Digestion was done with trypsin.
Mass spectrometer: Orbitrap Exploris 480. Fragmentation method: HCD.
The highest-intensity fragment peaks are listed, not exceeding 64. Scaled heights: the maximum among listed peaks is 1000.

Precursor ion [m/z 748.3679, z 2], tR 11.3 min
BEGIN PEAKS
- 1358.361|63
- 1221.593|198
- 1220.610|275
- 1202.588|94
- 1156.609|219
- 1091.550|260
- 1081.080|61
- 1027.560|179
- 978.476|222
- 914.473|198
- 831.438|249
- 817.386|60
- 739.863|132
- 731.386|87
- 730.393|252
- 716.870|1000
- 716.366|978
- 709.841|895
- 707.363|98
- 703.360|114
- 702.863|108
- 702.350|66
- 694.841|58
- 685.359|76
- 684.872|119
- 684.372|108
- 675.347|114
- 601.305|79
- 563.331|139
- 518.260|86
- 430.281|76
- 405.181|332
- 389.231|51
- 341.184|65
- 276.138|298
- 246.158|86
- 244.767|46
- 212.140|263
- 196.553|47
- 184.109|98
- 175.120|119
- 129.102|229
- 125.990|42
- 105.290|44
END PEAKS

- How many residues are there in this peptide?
  Length: 13 residues.

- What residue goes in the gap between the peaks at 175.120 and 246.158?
  The step is 71.038; alanine (A) has residue mass 71.037 and matches it.

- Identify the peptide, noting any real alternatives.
  1. M(ox)KELM(ox)TGNEAIAR | 99%

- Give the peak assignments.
  m/z 175.120: y1
m/z 212.140: b2-CH4SO
m/z 246.158: y2
m/z 276.138: b2
m/z 341.184: b3-CH4SO
m/z 405.181: b3
m/z 430.281: y4
m/z 518.260: b4
m/z 601.305: b5-CH4SO
m/z 702.350: b6-CH4SO
m/z 730.393: y7
m/z 739.863: parent-NH3 2+
m/z 831.438: y8
m/z 914.473: y9-CH4SO
m/z 978.476: y9
m/z 1027.560: y10-CH4SO
m/z 1091.550: y10
m/z 1156.609: y11-CH4SO
m/z 1202.588: y11-H2O
m/z 1220.610: y11